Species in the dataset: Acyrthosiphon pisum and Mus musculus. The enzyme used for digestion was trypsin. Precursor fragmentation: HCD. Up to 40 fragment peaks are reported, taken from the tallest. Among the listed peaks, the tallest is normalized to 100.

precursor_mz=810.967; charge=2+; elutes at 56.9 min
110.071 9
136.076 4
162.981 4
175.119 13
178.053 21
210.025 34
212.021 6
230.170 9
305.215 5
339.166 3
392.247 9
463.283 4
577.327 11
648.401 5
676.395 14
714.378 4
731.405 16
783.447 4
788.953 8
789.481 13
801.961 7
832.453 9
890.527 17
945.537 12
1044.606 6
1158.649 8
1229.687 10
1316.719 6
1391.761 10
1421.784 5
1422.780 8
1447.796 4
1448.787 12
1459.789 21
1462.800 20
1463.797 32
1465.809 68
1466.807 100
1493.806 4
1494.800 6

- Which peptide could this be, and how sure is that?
  #1 (tmtpro)-SANVLTPSATVTR: very strong

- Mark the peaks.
  175.12 [y(1)]; 305.22 [cleaved tag]; 392.25 [b(1)]; 463.28 [b(2)]; 577.33 [b(3)]; 648.40 [a(4)]; 676.40 [b(4)]; 714.38 [y(7)-NH3]; 731.41 [y(7)]; 789.48 [b(5)]; 801.96 [parent-H2O++]; 832.45 [y(8)]; 890.53 [b(6)]; 945.54 [y(9)]; 1044.61 [y(10)]; 1158.65 [y(11)]; 1229.69 [y(12)]

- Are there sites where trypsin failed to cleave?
  It has none.

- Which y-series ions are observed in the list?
  y1, y7, y8, y9, y10, y11 and y12.